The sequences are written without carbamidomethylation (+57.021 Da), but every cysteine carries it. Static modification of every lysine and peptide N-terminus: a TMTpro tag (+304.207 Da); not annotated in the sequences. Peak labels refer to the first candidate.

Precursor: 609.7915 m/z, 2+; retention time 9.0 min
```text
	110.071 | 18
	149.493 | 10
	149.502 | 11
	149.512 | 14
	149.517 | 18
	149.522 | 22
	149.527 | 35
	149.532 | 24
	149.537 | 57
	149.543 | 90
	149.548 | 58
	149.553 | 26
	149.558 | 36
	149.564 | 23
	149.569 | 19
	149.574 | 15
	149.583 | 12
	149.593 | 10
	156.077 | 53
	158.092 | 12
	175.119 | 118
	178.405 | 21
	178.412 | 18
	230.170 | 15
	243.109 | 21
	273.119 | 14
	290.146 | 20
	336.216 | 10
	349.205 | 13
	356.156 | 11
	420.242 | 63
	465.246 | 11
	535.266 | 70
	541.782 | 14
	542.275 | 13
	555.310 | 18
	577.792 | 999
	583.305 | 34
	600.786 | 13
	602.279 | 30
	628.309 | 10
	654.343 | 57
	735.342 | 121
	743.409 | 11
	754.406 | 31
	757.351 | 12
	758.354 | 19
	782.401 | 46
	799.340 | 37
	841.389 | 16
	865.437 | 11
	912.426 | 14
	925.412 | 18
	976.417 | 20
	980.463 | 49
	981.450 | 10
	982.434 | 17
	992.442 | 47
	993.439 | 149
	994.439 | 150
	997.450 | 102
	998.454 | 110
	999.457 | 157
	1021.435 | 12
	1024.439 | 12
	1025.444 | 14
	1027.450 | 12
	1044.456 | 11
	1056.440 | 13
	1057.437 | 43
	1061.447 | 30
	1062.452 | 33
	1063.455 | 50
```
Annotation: [(175.119, "y1 +R"), (290.146, "y2 +D"), (799.340, "y6"), (420.242, "b1 +D"), (583.305, "b2 +Y"), (654.343, "b3 +A"), (782.401, "b4 +Q"), (1044.456, "b6 +M[Oxidation]D"), (158.092, "y1-NH3"), (273.119, "y2-NH3"), (735.342, "y6-CH4SO"), (865.437, "b5-CH4SO"), (980.463, "b6-CH4SO"), (555.310, "a2"), (754.406, "a4"), (577.792, "p-CH4SO++"), (600.786, "p-H2O++")]
Rank 1: DYAQM[Oxidation]DR
Confidence in the match: moderate
Precursor neutral mass: 1217.568 Da

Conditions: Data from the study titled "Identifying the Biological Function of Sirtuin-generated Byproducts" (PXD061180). The sample material stems from Homo sapiens. The sample: strain: HCT116; material: cell lysate; extract: soluble fraction after 48-58 °C heat gradient; multiplexed treatments: water control, O-acetyl-ADP-ribose, ADP-ribose, nicotinamide, NAD, AMP (1 mM each). Protease: trypsin. For these measurements the instrument was Orbitrap Fusion Lumos and fragmentation was done by HCD.